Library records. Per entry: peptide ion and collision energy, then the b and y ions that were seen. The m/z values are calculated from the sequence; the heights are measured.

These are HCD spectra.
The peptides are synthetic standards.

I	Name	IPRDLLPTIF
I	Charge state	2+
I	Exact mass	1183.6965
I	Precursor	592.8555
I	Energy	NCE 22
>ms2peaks
166.086: 56.0 (y1);
279.170: 62.5 (y2);
403.250: 5.5 (b7(2+));
453.774: 37.5 (b8(2+));
477.271: 68.9 (y4);
510.316: 77.4 (b9(2+));
536.313: 16.1 (y9(2+));
595.356: 5.5 (b5);
708.440: 100.0 (b6);
906.541: 84.7 (b8);
1019.625: 17.0 (b9)

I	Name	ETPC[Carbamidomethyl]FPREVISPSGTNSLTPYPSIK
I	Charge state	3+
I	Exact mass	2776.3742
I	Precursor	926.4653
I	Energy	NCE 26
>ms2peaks
147.113: 8.3 (y1);
231.098: 16.1 (b2);
260.197: 5.6 (y2);
347.229: 4.6 (y3);
352.703: 3.6 (y6(2+));
403.226: 1.6 (y7(2+));
444.282: 62.2 (y4);
558.761: 2.5 (b9(2+));
607.345: 5.8 (y5);
615.303: 1.6 (b10(2+));
635.249: 2.0 (b5);
658.819: 4.7 (b11(2+));
704.398: 100.0 (y6);
731.383: 53.3 (y14(2+));
774.899: 23.0 (y15(2+));
805.445: 73.2 (y7);
829.896: 1.9 (b15(2+));
918.529: 28.2 (y8);
930.433: 4.5 (b17(2+));
986.975: 2.2 (b18(2+));
1005.562: 29.4 (y9);
1017.446: 2.5 (b8);
1037.499: 1.5 (b19(2+));
1072.073: 21.7 (y20(2+));
1116.514: 9.2 (b9);
1119.604: 24.1 (y10);
1145.608: 8.1 (y21(2+));
1220.652: 7.0 (y11);
1225.623: 6.6 (y22(2+));
1229.598: 29.2 (b10);
1274.149: 40.1 (y23(2+));
1277.674: 12.4 (y12);
1316.630: 36.1 (b11);
1364.706: 10.7 (y13);
1461.758: 20.6 (y14);
1500.715: 4.2 (b13);
1548.790: 10.5 (y15);
1557.737: 2.5 (b14);
1658.784: 2.4 (b15);
1661.875: 1.5 (y16)

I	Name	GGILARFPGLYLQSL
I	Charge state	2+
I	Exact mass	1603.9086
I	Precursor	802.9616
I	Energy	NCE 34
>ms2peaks
132.102: 26.7 (y1);
219.134: 25.4 (y2);
228.134: 23.0 (b3);
341.218: 6.6 (b4);
347.193: 16.1 (y3);
412.255: 3.8 (b5);
435.253: 5.0 (b9(2+));
460.277: 3.7 (y4);
491.795: 19.7 (b10(2+));
568.357: 39.2 (b6);
573.327: 21.4 (b11(2+));
623.340: 1.0 (y5);
629.869: 6.8 (b12(2+));
693.898: 2.5 (b13(2+));
715.425: 27.4 (b7);
737.414: 2.0 (b14(2+));
812.478: 4.0 (b8);
869.499: 25.0 (b9);
890.498: 9.5 (y8);
982.583: 92.8 (b10);
1145.647: 100.0 (b11);
1193.668: 6.8 (y10);
1258.731: 45.7 (b12);
1264.705: 9.6 (y11);
1377.789: 4.6 (y12);
1386.789: 10.2 (b13)

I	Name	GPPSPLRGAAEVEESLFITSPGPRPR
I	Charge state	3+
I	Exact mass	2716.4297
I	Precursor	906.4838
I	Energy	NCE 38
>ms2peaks
155.081: 100.0 (b2);
175.119: 77.4 (y1);
252.134: 21.6 (b3);
263.166: 8.0 (y4(2+));
272.172: 58.6 (y2);
339.166: 20.5 (b4);
340.204: 57.8 (y6(2+));
383.720: 27.4 (y7(2+));
434.243: 23.1 (y8(2+));
490.785: 18.3 (y9(2+));
517.275: 26.5 (b11(2+));
525.326: 9.3 (y4);
549.303: 8.1 (b6);
564.320: 31.1 (y10(2+));
566.809: 20.1 (b12(2+));
582.347: 9.4 (y5);
620.862: 10.6 (y11(2+));
631.330: 27.5 (b13(2+));
664.378: 20.5 (y12(2+));
679.400: 74.6 (y6);
695.852: 12.3 (b14(2+));
705.404: 19.5 (b7);
728.899: 17.4 (y13(2+));
739.368: 13.8 (b15(2+));
766.432: 40.2 (y7);
793.420: 6.5 (y14(2+));
842.954: 10.1 (y15(2+));
867.480: 76.7 (y8);
904.500: 16.6 (b10);
907.476: 72.4 (y16(2+));
976.510: 10.3 (b19(2+));
978.513: 15.0 (y18(2+));
980.564: 45.5 (y9);
1007.024: 11.5 (y19(2+));
1033.542: 78.1 (b11);
1127.632: 27.3 (y10);
1132.611: 28.4 (b12);
1223.640: 12.9 (b24(2+));
1233.659: 22.0 (y23(2+));
1240.716: 6.5 (y11);
1261.654: 40.3 (b13);
1282.185: 10.9 (y24(2+));
1390.696: 19.1 (b14);
1477.728: 12.2 (b15);
1590.812: 8.9 (b16);
1737.881: 5.9 (b17)